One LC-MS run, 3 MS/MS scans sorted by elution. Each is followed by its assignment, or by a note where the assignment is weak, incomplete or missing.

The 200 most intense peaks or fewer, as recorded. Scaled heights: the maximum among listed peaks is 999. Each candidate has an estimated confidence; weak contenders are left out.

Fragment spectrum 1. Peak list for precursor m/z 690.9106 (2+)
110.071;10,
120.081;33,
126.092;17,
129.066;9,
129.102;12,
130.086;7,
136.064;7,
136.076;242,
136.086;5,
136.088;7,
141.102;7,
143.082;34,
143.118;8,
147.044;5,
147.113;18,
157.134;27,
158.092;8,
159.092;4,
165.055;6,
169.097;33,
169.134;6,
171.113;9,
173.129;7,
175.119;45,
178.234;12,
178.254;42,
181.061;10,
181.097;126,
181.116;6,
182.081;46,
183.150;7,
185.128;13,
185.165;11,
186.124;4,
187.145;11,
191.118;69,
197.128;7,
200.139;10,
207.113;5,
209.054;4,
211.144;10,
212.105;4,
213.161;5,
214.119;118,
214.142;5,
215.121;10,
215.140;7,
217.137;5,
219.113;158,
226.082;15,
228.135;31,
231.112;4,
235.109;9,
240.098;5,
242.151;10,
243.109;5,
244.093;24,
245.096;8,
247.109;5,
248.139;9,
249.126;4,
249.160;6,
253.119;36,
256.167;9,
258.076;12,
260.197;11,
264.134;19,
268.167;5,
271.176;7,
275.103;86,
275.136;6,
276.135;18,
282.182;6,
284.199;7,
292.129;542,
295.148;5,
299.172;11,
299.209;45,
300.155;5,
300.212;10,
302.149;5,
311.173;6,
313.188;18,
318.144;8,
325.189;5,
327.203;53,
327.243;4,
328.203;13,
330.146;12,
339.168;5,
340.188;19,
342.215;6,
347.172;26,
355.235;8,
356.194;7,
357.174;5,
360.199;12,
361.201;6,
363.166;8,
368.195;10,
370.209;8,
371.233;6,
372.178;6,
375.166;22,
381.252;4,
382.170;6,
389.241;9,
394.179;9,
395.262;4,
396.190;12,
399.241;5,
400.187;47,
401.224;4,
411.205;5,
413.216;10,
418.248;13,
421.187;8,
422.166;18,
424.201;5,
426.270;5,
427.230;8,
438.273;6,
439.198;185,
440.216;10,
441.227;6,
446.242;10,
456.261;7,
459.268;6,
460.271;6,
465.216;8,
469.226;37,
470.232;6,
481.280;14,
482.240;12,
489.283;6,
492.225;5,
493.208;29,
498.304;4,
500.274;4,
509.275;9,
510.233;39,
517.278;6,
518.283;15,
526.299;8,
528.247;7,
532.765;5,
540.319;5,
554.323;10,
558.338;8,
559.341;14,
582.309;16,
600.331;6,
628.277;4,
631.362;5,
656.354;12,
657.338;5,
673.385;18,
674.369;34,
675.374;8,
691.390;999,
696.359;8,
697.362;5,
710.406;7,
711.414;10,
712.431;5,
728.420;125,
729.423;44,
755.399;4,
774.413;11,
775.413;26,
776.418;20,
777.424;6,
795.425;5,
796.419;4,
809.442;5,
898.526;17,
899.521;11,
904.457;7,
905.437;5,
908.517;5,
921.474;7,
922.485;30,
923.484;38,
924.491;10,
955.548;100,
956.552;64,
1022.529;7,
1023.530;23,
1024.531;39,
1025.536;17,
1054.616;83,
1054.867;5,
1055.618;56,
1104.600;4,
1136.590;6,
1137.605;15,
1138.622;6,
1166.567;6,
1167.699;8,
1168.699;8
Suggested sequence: AAAIVGK(+42.01)PLEELK (45%) or AAALVGK(+42.01)PLEELK (45%)
These differ only by I and L, which have the same mass.
Fragment annotation, taking the likeliest candidate: y1 147.113; y2 260.197; y3 389.241; y4 518.283; y5 631.362; y6 728.420; y7 898.526; y8 955.548; y9 1054.616; y10 1167.699; b2 143.082; b3 214.119; b4 327.203; b5 426.270; y1-H2O 129.102; y1-NH3 130.086; y3-H2O 371.233; y4-H2O 500.274; y6-H2O 710.406; b11-NH3 1104.600; a3 186.124; a4 299.209; imm(K(ac)-NH3) 126.092; imm(K(ac)) 143.118; b3+i 215.121; a4+i 300.212; b4+i 328.203; y6+i 729.423; y8+i 956.552; y9+i 1055.618; y10+i 1168.699

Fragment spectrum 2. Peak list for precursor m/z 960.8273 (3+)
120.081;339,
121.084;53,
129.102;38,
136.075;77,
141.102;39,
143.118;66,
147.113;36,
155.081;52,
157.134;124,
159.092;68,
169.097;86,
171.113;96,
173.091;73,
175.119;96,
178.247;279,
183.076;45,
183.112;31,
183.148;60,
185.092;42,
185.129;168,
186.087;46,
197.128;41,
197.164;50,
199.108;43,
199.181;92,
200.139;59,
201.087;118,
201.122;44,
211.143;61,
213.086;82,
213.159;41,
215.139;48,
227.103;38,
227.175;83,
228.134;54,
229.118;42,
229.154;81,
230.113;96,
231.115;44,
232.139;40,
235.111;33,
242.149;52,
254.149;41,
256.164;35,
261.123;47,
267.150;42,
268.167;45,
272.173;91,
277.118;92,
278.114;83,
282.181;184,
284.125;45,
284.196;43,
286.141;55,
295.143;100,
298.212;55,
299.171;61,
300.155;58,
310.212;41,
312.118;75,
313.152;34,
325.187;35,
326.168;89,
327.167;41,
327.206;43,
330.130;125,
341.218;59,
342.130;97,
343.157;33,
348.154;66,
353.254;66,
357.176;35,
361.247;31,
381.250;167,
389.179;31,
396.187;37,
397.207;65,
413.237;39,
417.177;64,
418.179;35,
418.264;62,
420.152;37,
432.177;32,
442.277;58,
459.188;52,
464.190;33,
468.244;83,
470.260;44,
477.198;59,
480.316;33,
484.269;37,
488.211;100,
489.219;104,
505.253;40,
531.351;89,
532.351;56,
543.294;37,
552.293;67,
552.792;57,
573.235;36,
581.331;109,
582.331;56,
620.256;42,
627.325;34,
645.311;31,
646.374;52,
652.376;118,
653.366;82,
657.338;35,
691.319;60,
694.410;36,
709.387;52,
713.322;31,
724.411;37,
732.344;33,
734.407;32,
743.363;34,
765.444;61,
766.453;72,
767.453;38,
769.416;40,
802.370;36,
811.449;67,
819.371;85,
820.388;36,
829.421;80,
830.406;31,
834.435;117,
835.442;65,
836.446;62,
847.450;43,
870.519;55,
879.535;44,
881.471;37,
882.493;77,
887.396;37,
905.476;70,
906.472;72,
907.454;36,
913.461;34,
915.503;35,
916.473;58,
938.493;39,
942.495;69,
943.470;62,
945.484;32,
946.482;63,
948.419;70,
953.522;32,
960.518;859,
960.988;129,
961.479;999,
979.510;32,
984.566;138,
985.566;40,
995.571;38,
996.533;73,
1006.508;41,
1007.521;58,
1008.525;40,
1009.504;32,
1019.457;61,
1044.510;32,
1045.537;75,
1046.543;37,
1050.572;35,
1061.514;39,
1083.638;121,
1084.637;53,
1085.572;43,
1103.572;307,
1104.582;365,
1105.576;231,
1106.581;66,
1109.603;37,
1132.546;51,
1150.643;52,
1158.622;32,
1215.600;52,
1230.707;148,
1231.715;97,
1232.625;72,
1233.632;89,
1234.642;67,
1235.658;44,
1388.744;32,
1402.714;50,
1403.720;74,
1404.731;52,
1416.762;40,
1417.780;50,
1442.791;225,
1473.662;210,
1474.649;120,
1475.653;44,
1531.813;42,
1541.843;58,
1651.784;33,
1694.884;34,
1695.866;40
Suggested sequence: NLLAALDVEGILAIPEDLAEGAGEC(+57.02)GLR picked at isotope +1 (35%) or something else (65%)
Fragment annotation: y1 175.119; y4 505.253; y6 691.319; y8 819.371; y9 948.419; y10 1019.457; y11 1132.546; y14 1473.662; b2 228.134; b3 341.218; b10 996.533; y16-H2O^2 820.388; b10-NH3 979.510; a2 200.139

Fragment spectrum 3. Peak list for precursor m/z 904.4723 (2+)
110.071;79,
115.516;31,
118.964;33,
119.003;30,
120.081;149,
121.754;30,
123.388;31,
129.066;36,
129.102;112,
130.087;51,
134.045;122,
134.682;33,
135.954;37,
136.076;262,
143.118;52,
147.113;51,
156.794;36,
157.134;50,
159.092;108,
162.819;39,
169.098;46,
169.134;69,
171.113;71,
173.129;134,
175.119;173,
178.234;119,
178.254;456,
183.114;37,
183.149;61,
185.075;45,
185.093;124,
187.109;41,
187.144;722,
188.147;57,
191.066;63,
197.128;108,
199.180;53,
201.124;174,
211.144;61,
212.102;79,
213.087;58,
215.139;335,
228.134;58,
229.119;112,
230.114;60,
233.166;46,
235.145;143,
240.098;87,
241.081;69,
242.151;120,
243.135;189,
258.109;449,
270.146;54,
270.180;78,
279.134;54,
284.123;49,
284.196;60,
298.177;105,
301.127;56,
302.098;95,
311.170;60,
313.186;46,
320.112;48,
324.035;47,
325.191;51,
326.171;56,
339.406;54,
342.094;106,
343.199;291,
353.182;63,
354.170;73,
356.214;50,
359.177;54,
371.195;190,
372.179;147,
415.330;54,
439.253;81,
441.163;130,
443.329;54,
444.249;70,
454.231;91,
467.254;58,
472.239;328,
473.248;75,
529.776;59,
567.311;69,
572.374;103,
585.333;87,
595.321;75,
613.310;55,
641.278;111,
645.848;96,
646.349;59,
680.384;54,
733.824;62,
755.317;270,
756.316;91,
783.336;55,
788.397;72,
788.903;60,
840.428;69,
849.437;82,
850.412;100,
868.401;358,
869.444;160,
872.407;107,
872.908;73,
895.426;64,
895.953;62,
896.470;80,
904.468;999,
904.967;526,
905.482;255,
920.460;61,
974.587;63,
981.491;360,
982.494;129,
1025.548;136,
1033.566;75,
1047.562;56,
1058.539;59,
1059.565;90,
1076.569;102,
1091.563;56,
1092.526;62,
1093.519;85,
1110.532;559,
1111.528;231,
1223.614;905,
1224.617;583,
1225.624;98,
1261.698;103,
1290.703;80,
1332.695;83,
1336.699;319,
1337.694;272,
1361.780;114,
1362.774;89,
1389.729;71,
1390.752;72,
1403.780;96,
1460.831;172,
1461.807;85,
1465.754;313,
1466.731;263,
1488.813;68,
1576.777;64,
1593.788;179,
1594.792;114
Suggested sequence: TIQEILEILNTVVEGD with a sodium ion in place of a proton (+21.982 Da); the site is not settled (90%)
Fragment annotation: y1 134.045; y2 191.066; y3 342.094; y4 441.163; y6 641.278; y7 755.317; y8 868.401; y9 981.491; y10 1110.532; y11 1223.614; y12 1336.699; y13 1465.754; y14 1593.788; b2 215.139; b3 343.199; b4 472.239; b5 585.333; y10-H2O 1092.526; y10-NH3 1093.519; y14-NH3 1576.777; b2-H2O 197.128; b3-H2O 325.191; b3-NH3 326.171; b4-H2O 454.231; b5-H2O 567.311; a2 187.144; a4 444.249; precursor-NH3^2 895.953; precursor^2 904.468; TV-CO internal 173.129; TV-H2O internal 183.114; TV internal 201.124; LN internal 228.134; QE-CO internal 230.114; QE-H2O internal 240.098; IQ internal 242.151; EI internal 243.135; QE internal 258.109; IQE-H2O internal 353.182; IQE internal 371.195; a2+i 188.147; y7+i 756.316; precursor^2+i 904.967; y9+i 982.494; y10+i 1111.528; y11+i 1224.617; y11+2i 1225.624; y12+i 1337.694; y14+i 1594.792

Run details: The sample is from Moorella thermoacetica ATCC 39073. Proteomics of the Moorella thermoacetica-CdS photosynthetic biohybrid system, aiming to clarify electron transport, CO2 fixation and energy production. Sample details: strain: ATCC 39073. The digest was prepared with trypsin. Peptides were fragmented with HCD and the spectra were recorded on Orbitrap Fusion Lumos.